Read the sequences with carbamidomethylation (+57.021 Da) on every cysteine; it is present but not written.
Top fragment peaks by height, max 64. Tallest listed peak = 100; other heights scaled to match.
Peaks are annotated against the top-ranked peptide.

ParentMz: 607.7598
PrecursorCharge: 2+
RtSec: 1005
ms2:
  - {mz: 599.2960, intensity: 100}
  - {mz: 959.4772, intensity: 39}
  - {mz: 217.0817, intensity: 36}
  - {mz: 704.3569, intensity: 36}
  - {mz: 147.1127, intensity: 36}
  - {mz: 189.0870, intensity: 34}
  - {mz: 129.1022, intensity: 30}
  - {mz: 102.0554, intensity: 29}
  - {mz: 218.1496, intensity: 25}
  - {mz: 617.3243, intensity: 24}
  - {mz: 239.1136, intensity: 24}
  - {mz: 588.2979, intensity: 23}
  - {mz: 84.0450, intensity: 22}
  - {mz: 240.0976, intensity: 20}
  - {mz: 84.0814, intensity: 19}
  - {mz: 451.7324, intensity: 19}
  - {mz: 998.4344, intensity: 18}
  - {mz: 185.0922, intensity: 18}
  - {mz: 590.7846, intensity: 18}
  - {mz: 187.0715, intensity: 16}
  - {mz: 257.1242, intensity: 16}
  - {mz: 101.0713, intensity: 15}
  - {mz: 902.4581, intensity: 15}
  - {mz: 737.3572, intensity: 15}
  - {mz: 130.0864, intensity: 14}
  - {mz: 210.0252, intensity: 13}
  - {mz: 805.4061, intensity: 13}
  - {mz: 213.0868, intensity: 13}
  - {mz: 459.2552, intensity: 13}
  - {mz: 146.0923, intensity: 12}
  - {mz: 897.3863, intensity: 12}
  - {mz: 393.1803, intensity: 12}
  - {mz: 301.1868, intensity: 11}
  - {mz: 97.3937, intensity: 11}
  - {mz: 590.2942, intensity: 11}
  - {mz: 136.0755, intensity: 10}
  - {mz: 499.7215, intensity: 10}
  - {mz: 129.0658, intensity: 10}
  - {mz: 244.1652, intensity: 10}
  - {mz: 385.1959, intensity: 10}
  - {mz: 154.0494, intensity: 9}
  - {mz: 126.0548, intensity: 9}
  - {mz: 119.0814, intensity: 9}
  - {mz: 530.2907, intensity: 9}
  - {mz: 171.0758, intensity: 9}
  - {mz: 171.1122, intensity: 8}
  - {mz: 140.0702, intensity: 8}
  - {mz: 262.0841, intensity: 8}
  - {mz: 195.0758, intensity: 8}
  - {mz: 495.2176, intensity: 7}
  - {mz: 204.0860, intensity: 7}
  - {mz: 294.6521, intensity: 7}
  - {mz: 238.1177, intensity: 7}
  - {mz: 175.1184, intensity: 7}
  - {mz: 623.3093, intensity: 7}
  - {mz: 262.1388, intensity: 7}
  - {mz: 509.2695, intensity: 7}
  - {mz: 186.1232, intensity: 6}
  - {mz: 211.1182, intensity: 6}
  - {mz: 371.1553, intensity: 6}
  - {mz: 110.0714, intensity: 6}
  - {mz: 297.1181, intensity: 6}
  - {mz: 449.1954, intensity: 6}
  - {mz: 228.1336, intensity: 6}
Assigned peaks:
147.1127	y1
218.1496	y2
509.2695	y4
623.3093	y5
737.3572	y6
897.3863	y7
449.1954	y7(2+)
998.4344	y8
499.7215	y8(2+)
217.0817	b2
129.1022	y1-H2O
130.0864	y1-NH3
189.0870	a2
84.0450	E-H2O immonium
84.0814	K-NH3 immonium
101.0713	Q immonium
102.0554	E immonium
136.0755	Y immonium
Peptide call: SETCNNYQAK
Reliability: 99%
Modifications: only the fixed ones
Molecular formula: C48H75N15O20S
Mass error: +1.4 ppm
Matched intensity: 34%
Cleavages seen: 7 of 9
Protein's organism: Porites lobata
Order not shown by the fragments: S1-E2, Y7-Q8

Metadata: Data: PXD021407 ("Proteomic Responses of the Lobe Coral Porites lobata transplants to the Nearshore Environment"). The sample was taken from Porites lobata. Reciprocal transplant experiment with lobe coral colonies from a polluted nearshore site and a less polluted offshore site, testing whether the populations are locally adapted. Fragments of three colonies per population were back- or cross-transplanted for 30 days (4 origin-by-site treatments) and the coral host proteome was compared. Experimental condition: material: coral fragment; extract: host S9 post-mitochondrial protein fraction, tryptic digest. Protease used: trypsin. Instrument and fragmentation method: Q Exactive, HCD.